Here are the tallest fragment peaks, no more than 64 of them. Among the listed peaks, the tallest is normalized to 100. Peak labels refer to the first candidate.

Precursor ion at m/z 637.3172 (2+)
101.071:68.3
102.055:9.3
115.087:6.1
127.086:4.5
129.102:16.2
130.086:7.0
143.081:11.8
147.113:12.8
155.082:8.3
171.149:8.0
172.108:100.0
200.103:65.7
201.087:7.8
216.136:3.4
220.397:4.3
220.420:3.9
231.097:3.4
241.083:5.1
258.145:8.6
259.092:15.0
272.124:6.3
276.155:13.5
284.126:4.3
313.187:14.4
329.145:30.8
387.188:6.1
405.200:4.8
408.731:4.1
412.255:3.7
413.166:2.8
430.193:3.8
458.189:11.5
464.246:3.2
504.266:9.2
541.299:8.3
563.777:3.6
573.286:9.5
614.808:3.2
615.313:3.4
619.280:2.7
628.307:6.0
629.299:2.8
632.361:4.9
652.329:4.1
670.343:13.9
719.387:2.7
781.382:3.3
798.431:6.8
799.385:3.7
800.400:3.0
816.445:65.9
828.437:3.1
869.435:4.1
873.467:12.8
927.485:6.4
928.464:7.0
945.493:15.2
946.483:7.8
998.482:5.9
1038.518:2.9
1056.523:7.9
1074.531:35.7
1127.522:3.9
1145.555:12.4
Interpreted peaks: 147.113 y1 +K | 276.155 y2 +E | 405.200 y3 +E | 504.266 y4 +V | 632.361 y5 +K | 719.387 y6 +S | 816.445 y7 +P | 408.731 y7^2+ | 945.493 y8 +E | 1074.531 y9 +E | 1145.555 y10 +A | 573.286 y10^2+ | 200.103 b2 +(+57.02)-AA | 329.145 b3 +E | 458.189 b4 +E | 869.435 b8 | 998.482 b9 +E | 1127.522 b10 +E | 129.102 y1-18 | 130.086 y1-17 | 258.145 y2-18 | 387.188 y3-18 | 798.431 y7-18 | 927.485 y8-18 | 928.464 y8-17 | 464.246 y8-18^2+ | 1056.523 y9-18 | 101.071 a1 | 172.108 a2 | 430.193 a4 | 628.307 precursor-18^2+ | 201.087 internal-AE | 216.136 internal-SK | 231.097 internal-EE-28 | 241.083 internal-EE-18 | 259.092 internal-EE | 313.187 internal-PSK | 412.255 internal-PSKV | 541.299 internal-PSKVE | 670.343 internal-PSKVEE | 102.055 imm. E
Best match: (+57.02)-AAEEPSKVEEK
Match probability: 0.80

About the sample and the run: The material is from Homo sapiens. Experimental condition: material: medulla oblongata; clinical group: normal. Digestion of the proteins employed trypsin. Fragment spectra were generated by HCD and measured on Q Exactive HF.